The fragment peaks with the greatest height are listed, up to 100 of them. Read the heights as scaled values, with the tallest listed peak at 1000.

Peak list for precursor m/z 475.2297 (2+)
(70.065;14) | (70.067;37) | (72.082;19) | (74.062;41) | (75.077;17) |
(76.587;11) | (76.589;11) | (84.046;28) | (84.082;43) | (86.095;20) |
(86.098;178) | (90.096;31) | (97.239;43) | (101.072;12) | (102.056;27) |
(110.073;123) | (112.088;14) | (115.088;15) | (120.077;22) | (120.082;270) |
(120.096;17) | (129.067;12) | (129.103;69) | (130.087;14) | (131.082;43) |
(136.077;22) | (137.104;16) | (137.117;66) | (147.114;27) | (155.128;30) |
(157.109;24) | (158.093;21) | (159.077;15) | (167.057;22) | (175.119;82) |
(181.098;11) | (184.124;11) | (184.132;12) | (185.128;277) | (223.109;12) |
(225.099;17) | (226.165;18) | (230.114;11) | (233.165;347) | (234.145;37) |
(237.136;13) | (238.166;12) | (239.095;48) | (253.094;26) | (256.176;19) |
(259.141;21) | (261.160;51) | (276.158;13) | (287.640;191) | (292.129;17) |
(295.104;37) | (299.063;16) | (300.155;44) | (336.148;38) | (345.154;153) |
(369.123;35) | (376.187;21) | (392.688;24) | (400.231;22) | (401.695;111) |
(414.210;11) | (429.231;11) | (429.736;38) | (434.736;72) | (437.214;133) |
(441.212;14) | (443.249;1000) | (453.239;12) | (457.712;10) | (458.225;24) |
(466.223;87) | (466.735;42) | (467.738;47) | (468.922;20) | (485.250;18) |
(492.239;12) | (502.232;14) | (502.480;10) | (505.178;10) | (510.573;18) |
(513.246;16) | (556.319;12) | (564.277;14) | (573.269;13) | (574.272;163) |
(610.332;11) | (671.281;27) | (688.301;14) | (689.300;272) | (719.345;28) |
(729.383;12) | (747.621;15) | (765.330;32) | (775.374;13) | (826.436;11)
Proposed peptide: FIDHHDR(+10.01), probability 99%
Modifications: a heavy SILAC label on R7; Molecular formula: C35[13C]6H58N10[15N]4O12; Calculated mass: 948.4441 Da; Explained intensity: 48%; Cleavages seen: 6 of 6; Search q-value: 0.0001; Source protein: Related to the N terminus of tre oncogene, isoform A (RN-tre, A1Z9K4); Measured neutral mass: 948.445 Da; Stretches of unproven order: none
Matched peaks: 86.098 = imm. L/I; 110.073 = imm. H; 120.082 = imm. F; 185.128 = y1; 225.099 = int DH-CO; 233.165 = a2; 253.094 = int DH; 261.160 = b2; 287.640 = y4^2+; 300.155 = y2; 336.148 = y5-H2O^2+; 345.154 = y5^2+; 376.187 = b3; 392.688 = y6-H2O^2+; 401.695 = y6^2+; 437.214 = y3; 466.223 = precursor-H2O^2+; 485.250 = a4; 505.178 = int DHHD; 513.246 = b4; 574.272 = y4; 689.300 = y5; 765.330 = b6

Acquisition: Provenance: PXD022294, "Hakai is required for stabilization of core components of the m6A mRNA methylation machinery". The biological material was derived from Drosophila melanogaster. Sample conditions: strain: S2R+; material: cells; silac mix: Hakai knockdown (heavy) vs lacZ control knockdown (light), forward. The digestion used trypsin. Measured on Q Exactive Plus (HCD).